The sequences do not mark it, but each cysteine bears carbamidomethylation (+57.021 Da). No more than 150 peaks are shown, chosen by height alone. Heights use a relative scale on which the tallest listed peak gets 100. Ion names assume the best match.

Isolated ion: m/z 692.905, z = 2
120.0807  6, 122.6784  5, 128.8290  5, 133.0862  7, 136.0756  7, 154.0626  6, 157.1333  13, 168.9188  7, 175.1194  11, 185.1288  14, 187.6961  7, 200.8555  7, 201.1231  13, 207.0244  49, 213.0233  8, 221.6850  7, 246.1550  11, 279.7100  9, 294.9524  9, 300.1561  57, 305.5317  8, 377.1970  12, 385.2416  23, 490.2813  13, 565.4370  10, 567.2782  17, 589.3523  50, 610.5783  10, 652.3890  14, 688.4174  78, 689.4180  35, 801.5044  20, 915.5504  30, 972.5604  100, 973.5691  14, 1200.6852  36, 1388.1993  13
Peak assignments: 175.1194 (y1 +R) | 246.1550 (y2 +A) | 377.1970 (y3 +M) | 490.2813 (y4 +L) | 589.3523 (y5 +V) | 688.4174 (y6 +V) | 801.5044 (y7 +I) | 915.5504 (y8 +N) | 972.5604 (y9 +G) | 1200.6852 (y11 +DI) | 185.1288 (b2 +IA) | 300.1561 (b3 +D) | 567.2782 (b6-NH3) | 157.1333 (a2) | 689.4180 (y6 iso1) | 973.5691 (y9 iso1)
Matches:
  IADIGNIVVLMAR, probability 0.99
Modifications: none | Monoisotopic mass: 1383.7908 Da | Share of listed intensity explained: 69% | Backbone bonds with an ion: 11 of 12 | Neutral mass: 1383.795 Da

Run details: The sample derives from Homo sapiens. The peptide ions were fragmented by HCD.